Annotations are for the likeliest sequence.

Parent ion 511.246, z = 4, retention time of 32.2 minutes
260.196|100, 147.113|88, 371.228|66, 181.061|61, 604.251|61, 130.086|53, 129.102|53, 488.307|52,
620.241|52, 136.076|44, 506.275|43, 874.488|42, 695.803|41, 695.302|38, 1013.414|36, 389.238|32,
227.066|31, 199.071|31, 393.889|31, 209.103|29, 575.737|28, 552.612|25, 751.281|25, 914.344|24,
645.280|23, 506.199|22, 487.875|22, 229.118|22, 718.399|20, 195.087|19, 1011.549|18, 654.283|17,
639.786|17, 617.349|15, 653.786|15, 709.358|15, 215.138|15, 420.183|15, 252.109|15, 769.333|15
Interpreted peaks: y1 +K (147.113), y2 +I (260.196), y3 +E (389.238), y4 +V (488.307), y5 +E (617.349), y6 +T (718.399), y8 +GV (874.488), y9 +H (1011.549), y9^2+ (506.275), y14^3+ (552.612), y1-18 (129.102), y1-17 (130.086), y3-18 (371.228), b2-18 (227.066), b5-18 (506.199), b6-18 (620.241), b7-18 (751.281), b8-18 (914.344), b9-18 (1013.414), b10-18^2+ (575.737), b11-18^2+ (604.251), b12-18^2+ (653.786), b12-17^2+ (654.283), int. HG (195.087), int. AH (209.103), int. EV (229.118), int. HN (252.109), imm Y (136.076)
Best candidate: EDAAHNMYVHGVTEVEIK
Assignment confidence: very high, 99%
Alternative assignments: none
Modifications: none
Monoisotopic mass: 2040.9575 Da
Intensity explained: 76%
Cleavages seen: 9 of 17
Neutral mass: 2040.955 Da
Residues the ladder does not order: E1-A4, H5-V9, G11-V12

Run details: Enzyme: trypsin. For these measurements the instrument was Orbitrap Fusion.